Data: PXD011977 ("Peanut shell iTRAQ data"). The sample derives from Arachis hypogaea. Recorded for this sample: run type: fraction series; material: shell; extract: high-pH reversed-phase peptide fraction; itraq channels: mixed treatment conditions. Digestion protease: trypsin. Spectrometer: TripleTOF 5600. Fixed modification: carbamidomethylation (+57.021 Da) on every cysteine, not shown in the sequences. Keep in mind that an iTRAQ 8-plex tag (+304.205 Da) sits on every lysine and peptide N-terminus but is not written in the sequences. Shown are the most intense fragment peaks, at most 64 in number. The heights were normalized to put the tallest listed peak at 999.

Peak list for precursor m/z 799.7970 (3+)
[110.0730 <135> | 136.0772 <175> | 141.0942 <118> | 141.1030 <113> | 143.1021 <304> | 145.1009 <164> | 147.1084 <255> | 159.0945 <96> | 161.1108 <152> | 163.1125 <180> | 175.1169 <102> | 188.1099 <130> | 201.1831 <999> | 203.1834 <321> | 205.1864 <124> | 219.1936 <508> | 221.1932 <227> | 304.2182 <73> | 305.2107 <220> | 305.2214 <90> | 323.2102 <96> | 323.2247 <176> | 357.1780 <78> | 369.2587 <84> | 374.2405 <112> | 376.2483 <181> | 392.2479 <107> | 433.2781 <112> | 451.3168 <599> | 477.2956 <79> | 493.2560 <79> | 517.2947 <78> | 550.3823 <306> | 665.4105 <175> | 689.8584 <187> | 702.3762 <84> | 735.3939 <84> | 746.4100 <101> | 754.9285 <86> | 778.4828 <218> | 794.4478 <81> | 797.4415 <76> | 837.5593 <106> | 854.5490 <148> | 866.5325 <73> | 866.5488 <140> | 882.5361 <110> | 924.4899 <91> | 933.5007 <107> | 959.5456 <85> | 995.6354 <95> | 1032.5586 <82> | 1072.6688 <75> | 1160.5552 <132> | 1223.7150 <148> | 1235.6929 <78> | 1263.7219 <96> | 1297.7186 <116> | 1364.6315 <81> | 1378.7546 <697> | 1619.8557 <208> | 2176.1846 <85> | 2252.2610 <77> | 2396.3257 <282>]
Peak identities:
y1	451.3168
y2	550.3823
y3	665.4105
y4	778.4828
y8	1297.7186
b1^2	369.2587
b2	866.5488
b3^2	477.2956
b5	1263.7219
b6	1378.7546
b7^2	746.4100
b8	1619.8557
b10^2	924.4899
imm(Y)	136.0772
intact tag	305.2107
Potential peptides: {"KESFYDLQLDVK": 0.99}
Mods: only the fixed ones
Formula: C89[13C]21H177N24[15N]3O31
Precursor error: -1.2 ppm
Explained intensity: 31%
Bond coverage: 11 of 11
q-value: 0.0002
Observed mass: 2396.369 Da
Stretches of unproven order: none